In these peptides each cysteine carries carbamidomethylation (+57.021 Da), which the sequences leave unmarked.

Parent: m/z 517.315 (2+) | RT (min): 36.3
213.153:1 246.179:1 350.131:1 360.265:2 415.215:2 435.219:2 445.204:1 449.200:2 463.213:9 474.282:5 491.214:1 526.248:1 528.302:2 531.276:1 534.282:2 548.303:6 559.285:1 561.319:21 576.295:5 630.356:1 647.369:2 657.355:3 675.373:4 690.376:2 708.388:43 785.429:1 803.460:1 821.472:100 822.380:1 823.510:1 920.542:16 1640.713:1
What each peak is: 246.179 y2, 350.131 int FSD, 415.215 int SDLV, 463.213 int LFSD, 474.282 y4, 561.319 y5, 647.369 a6, 657.355 b6-18, 675.373 b6, 690.376 y6-18, 708.388 y6, 803.460 y7-18, 821.472 y7, 920.542 y8
Interpretation: LVLFSDLVK
Conf.: firm
Modified residues: none
Formula: C50H84N10O13
Calculated monoisotopic mass: 1032.6219 Da
Intensity explained: 86%
Cleavages seen: 7 of 8
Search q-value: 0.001
Protein: BTB domain-containing protein (PDIGIT_LOCUS10310, A0A9W4UJ93)
Order not shown by the fragments: V8-K9

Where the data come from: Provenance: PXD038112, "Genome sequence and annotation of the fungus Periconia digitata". The sample material stems from Periconia digitata. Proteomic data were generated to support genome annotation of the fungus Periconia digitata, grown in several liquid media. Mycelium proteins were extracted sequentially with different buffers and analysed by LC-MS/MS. The digest was prepared with trypsin. Mass spectrometer: timsTOF Pro.